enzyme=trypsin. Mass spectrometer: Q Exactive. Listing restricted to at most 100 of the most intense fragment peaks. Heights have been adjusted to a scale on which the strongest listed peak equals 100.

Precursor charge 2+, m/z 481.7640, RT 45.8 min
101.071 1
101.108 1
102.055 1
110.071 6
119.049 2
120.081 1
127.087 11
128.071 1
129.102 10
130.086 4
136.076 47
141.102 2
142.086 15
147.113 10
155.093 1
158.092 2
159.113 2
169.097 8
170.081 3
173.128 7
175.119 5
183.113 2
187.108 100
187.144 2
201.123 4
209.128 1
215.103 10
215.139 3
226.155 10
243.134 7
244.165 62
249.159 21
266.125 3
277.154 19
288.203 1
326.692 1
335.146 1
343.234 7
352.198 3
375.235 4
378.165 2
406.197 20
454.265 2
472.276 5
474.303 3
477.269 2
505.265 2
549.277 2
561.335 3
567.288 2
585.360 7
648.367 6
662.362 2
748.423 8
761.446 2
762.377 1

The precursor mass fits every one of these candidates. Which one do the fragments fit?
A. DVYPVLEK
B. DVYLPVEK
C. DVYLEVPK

Final answer: C, DVYLEVPK.

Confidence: 0.99
Annotation: imm K (101.108), imm E (102.055), y1-H2O (129.102), y1-NH3 (130.086), imm Y (136.076), y1 (147.113), a2 (187.108), b2 (215.103), internal LE-CO (215.139), y2-H2O (226.155), internal LE (243.134), y2 (244.165), internal YL-CO (249.159), internal YL (277.154), y3 (343.234), b3 (378.165), internal YLE (406.197), y4-H2O (454.265), y4 (472.276), internal VYLE (505.265), y5 (585.360), y6 (748.423)